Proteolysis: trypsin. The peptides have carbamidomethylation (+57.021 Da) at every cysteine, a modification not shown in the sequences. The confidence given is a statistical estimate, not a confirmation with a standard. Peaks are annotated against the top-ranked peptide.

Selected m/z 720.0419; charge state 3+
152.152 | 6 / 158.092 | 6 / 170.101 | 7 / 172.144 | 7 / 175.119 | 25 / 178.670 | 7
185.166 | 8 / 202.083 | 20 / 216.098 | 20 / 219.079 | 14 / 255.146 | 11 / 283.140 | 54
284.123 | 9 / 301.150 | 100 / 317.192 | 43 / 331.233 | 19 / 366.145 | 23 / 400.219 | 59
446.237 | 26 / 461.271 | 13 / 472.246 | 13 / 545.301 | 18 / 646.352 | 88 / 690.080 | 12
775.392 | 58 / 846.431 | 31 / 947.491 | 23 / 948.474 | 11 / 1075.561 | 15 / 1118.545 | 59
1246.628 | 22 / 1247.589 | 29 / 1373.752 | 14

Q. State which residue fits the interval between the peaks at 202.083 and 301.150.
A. They sit 99.067 apart, and that matches valine (V) (residue mass 99.068).

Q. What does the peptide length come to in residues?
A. It contains 21 residues.

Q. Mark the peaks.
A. 175.12 is y1, 317.19 is y3, 446.24 is y4, 545.30 is y5, 646.35 is y6, 775.39 is y7, 846.43 is y8, 1118.55 is y11, 202.08 is b2, 301.15 is b3, 400.22 is b4, 158.09 is y1-NH3, 283.14 is b3-H2O, 284.12 is b3-NH3, 216.10 is int. SQ

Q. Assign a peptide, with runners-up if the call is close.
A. NSVVILASQQGNTAETVEAAR [99%]

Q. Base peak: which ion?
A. m/z 301.150 corresponds to b3, i.e. the first 3 residues (NSV), charge 1+.

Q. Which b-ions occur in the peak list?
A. b2, b3 and b4.